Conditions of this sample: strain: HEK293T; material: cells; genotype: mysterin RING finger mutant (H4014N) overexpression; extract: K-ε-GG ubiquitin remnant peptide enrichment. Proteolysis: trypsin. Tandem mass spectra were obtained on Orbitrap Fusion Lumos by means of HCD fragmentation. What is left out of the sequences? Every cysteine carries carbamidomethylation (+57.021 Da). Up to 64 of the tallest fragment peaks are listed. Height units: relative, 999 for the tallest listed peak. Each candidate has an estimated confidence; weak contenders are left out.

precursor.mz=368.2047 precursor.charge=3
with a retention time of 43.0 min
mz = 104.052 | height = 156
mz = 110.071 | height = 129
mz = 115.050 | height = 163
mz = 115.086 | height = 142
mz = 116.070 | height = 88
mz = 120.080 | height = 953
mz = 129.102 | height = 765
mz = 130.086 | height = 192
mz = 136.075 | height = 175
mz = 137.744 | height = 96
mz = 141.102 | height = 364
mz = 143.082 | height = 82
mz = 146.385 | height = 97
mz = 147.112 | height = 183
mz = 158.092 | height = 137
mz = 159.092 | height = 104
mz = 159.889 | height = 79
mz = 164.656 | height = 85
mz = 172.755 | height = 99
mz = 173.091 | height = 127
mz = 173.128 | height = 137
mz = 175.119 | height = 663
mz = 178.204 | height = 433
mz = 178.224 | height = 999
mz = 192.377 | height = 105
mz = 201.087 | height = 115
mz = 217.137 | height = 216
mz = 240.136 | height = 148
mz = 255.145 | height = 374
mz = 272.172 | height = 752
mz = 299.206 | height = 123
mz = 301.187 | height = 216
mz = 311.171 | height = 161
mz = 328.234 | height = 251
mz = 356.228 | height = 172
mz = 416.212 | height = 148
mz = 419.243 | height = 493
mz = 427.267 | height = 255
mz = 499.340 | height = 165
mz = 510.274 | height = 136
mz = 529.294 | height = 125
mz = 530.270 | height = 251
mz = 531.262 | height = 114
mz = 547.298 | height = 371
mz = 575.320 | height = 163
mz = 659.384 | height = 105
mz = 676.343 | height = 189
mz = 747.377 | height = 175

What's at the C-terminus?
Arginine, written R.

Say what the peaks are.
120.080,immonium F
158.092,y1-NH3
173.091,int(AE-CO)
175.119,y1
201.087,int(AE)
255.145,y2-NH3
272.172,y2
328.234,a2
356.228,b2
419.243,y3
427.267,b3
530.270,y4-NH3
547.298,y4
676.343,y5
747.377,y6

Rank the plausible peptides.
1. K[+114.0429]LAEQFPR [firm, 99%]

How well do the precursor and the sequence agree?
Using the theoretical m/z of 368.2050, one obtains an error of -0.7 ppm.

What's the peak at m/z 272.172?
The peak at m/z 272.172 is the ion y2, which here means the last 2 residues (PR), charge 1+.

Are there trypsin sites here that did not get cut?
No site was missed.